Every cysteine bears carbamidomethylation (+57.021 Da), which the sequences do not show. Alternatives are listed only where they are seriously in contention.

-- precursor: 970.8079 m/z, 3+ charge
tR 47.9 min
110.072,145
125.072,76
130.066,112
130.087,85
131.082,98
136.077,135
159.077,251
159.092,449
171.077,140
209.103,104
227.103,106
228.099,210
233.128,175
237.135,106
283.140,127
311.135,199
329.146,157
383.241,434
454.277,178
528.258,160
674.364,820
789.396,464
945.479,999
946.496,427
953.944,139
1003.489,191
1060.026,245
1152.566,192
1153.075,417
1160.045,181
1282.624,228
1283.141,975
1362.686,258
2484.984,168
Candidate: TGSTPYWIVRNSWGSSWGVDGYAHVK - high, 90%
Modified residues: none
Formula: C134H188N36O38
Mass error: +4.6 ppm
Share of listed intensity explained: 63%
Neutral mass: 2909.402 Da
Order not fixed by the main ion series: T1-G2, S3-T4, P5-Y6, W7-S12, W13-W17, G18-V19, G21-Y22, H24-K26
Peaks accounted for: 945.479 y9, 674.364 y6, 789.396 y7, 159.092 immonium W, 383.241 y3, 1153.075 y20²⁺ M+1, 1362.686 b12, 159.077 b2, 1282.624 y22²⁺, 228.099 b3-H2O, 1152.566 y20²⁺, 454.277 y4, 329.146 b4-H2O, 110.072 immonium H, 136.077 immonium Y, 237.135 internal-HV, 209.103 internal-AH, 131.082 a2, 130.087 y1-NH3

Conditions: Sample organism: Homo sapiens. For digestion, trypsin was used. The spectra were recorded with HCD fragmentation.